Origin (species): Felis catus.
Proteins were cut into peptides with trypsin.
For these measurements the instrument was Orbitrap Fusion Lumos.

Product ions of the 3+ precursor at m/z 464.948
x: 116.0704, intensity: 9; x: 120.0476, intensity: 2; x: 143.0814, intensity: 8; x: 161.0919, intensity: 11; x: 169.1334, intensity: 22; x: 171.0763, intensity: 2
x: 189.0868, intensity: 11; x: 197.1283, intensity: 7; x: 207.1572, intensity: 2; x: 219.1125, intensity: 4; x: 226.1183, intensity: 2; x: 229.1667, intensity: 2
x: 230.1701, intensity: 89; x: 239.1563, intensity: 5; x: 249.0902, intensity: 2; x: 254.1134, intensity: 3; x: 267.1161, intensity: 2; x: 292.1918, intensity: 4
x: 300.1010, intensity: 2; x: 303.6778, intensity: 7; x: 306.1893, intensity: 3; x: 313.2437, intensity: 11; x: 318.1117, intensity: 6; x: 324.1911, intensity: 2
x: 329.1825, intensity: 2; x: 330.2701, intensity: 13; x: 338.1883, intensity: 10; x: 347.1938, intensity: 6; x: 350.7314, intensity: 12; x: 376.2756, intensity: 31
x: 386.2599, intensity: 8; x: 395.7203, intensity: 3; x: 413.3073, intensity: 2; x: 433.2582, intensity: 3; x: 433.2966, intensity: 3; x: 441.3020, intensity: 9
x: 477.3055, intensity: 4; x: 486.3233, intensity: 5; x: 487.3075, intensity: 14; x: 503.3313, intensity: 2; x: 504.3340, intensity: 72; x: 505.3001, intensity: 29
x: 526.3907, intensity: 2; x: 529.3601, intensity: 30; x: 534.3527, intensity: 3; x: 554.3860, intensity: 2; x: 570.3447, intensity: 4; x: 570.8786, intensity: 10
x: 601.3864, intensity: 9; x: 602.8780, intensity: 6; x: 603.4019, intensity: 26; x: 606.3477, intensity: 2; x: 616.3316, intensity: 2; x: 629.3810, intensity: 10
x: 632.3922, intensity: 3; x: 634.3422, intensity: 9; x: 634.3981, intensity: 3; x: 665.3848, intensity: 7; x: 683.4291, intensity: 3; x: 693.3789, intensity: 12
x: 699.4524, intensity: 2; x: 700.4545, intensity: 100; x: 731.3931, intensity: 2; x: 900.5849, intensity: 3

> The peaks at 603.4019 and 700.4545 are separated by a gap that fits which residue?
The step is 97.0526; proline (P) has residue mass 97.0528 and matches it.

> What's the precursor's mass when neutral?
The value is 1391.822 Da, the product of (m/z − 1.00728) and 3.

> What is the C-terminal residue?
Lysine, K.

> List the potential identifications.
STM[Oxidation]K[TMT6plex]PVQK[TMT6plex]
Confidence: 99%

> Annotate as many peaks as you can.
* 161.0919 = a2
* 169.1334 = int PV-28
* 171.0763 = b2-18
* 189.0868 = b2
* 197.1283 = int PV
* 230.1701 = tag ion
* 249.0902 = int TM[Oxidation]
* 318.1117 = b3-18
* 338.1883 = b4-18^2+
* 347.1938 = b4^2+
* 350.7314 = y4^2+
* 376.2756 = y1
* 395.7203 = b5^2+
* 477.3055 = int M[Oxidation]K[TMT6plex]-28
* 486.3233 = y2-18
* 487.3075 = y2-17
* 504.3340 = y2
* 505.3001 = int M[Oxidation]K[TMT6plex]
* 529.3601 = y5^2+
* 554.3860 = int K[TMT6plex]PV
* 570.8786 = y6-64^2+
* 602.8780 = y6^2+
* 603.4019 = y3
* 606.3477 = int TM[Oxidation]K[TMT6plex]
* 629.3810 = b4-64
* 665.3848 = a4
* 683.4291 = y4-17
* 693.3789 = b4
* 700.4545 = y4

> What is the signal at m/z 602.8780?
The identity of the m/z 602.8780 peak is y6^2+: the last 6 residues (MKPVQK), charge 2+.